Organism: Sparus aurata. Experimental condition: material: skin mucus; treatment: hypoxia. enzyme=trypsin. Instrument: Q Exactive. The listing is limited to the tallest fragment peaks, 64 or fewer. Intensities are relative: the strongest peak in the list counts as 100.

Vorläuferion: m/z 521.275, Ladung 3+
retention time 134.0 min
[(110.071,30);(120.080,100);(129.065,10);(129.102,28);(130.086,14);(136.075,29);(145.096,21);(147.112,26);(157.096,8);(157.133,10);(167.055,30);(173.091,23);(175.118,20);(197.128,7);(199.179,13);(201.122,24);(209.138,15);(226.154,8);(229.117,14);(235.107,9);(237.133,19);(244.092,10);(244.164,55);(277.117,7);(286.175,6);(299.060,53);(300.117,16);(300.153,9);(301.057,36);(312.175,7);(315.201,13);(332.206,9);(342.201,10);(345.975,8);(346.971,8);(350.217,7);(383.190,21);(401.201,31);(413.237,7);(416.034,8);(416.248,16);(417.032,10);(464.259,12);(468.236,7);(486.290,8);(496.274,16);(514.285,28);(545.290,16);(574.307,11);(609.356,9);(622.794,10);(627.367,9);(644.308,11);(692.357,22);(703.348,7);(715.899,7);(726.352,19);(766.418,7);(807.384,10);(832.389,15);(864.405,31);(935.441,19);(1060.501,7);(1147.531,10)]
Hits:
* TALDLLAGDFETAPK	high, 99%
Modifications: none | Explained intensity: 57% | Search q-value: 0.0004 | Species: Sparus aurata | Observed mass: 1560.803 Da
Fragment ions: 120.080 -> Imm-F, 244.164 -> y(2), 864.405 -> y(8), 401.201 -> b(4), 129.102 -> y(1)-H2O, 514.285 -> b(5), 147.112 -> y(1), 201.122 -> int. LD-CO, 173.091 -> b(2), 692.357 -> y(6), 145.096 -> a(2), 383.190 -> b(4)-H2O, 935.441 -> y(9), 545.290 -> y(5), 416.248 -> y(4), 496.274 -> b(5)-H2O, 229.117 -> int. LD, 130.086 -> y(1)-NH3, 315.201 -> y(3), 129.065 -> int. AG, 342.201 -> int. LDL, 807.384 -> y(7), 244.092 -> int. AGD, 300.153 -> int. ALD, 627.367 -> b(6), 609.356 -> b(6)-H2O, 486.290 -> a(5), 226.154 -> y(2)-H2O, 413.237 -> int. ALDL, 277.117 -> int. FE, 286.175 -> b(3)